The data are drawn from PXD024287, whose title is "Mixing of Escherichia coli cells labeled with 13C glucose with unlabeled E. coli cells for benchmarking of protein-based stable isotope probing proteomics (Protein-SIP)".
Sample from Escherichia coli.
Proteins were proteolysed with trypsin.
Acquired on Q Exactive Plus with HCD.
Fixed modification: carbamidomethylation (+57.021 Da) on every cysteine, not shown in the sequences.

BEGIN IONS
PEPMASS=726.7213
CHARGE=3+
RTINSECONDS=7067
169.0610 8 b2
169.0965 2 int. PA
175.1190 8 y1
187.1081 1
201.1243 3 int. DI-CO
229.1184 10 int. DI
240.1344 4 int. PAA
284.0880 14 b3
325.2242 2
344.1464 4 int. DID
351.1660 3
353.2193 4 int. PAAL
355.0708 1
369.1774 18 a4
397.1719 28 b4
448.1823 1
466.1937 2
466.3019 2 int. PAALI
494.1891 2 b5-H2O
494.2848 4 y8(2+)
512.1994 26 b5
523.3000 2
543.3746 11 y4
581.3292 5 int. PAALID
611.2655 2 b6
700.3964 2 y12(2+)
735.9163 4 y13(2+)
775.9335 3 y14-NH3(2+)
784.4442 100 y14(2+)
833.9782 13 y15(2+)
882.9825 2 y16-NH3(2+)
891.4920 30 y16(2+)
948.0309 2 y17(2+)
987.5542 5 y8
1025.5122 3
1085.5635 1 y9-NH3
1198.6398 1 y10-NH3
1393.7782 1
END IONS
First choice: AN[-17.0265]DIDVPAALIDSEIDVLRR 0.75